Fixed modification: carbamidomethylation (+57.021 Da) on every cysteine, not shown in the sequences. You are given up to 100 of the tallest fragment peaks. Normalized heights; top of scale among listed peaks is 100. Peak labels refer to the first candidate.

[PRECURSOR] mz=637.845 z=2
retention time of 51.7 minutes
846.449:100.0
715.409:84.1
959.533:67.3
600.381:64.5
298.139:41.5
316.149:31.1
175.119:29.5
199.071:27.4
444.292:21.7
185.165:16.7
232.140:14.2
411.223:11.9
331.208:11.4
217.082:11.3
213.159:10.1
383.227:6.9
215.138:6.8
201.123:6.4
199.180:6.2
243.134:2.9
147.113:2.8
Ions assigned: y1 +R 175.12, y2 +G 232.14, y4 +VL 444.29, b2 +ES 217.08, b3 +V 316.15, b2-H2O 199.07, b3-H2O 298.14
Top hit: ESVADTARVLGR picked at isotope +1 0.90
PTMs: none
Formula: C52H92N18O19
Calculated monoisotopic mass: 1272.6786 Da
Matched intensity: 31%
Bonds covered: 5 of 11
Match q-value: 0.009
Precursor neutral mass: 1273.675 Da (M+1 peak)
Stretches of unproven order: E1-S2, A4-R8, V9-L10

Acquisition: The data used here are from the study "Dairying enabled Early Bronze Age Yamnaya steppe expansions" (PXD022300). The sample: organism: Homo sapiens; material: dental calculus (ancient). Protease for the digest: trypsin. The instrument was Q Exactive HF.